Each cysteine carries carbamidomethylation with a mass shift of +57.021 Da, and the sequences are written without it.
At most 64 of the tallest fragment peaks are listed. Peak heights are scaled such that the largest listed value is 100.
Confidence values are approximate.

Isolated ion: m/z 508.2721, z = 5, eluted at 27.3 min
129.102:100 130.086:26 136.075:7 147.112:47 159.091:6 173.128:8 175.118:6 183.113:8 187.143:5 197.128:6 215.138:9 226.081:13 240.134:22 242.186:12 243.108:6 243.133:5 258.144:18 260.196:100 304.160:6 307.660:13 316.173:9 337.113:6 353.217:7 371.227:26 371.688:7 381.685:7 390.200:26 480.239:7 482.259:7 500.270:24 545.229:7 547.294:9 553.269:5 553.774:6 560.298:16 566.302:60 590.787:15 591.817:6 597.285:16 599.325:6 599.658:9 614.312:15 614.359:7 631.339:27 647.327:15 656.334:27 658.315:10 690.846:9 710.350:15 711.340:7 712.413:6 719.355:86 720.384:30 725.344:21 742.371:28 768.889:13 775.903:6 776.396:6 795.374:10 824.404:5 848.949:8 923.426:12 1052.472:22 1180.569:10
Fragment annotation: y1 +K (147.112) | y2 +L (260.196) | y10(2+) (591.817) | y11(2+) +E (656.334) | y12(2+) +K (720.384) | y14(3+) +SL (547.294) | y15(2+) +G (848.949) | y15(3+) (566.302) | y16(3+) +V (599.325) | b2 +KE (258.144) | b3 +L (371.227) | b4 +E (500.270) | b5 +N (614.312) | b5(2+) (307.660) | b6 +Q (742.371) | b6(2+) (371.688) | y1-H2O (129.102) | y1-NH3 (130.086) | y2-H2O (242.186) | y11-H2O(2+) (647.327) | b2-H2O (240.134) | b3-H2O (353.217) | b4-H2O (482.259) | b5-NH3 (597.285) | b6-NH3 (725.344) | internal EL-CO (215.138) | internal NQ (243.108) | internal EL (243.133) | y16(3+) isotope (599.658)
Best hit: KELENQVGSLKEQHLRDSADLK 99%
PTMs: none; Elemental formula: C107H181N33O38; Backbone bonds with an ion: 12 of 21; Neutral mass: 2536.324 Da

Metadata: The biological source of the sample is Homo sapiens. Conditions of this sample: clinical group: histologically normal; time: fetal; material: heart; extract: basic reversed-phase peptide fractionation; method: basic reversed-phase fractionation, LTQ Orbitrap Elite; fraction: 26. The protein sample was treated with trypsin for digestion. Tandem mass spectra were obtained by HCD.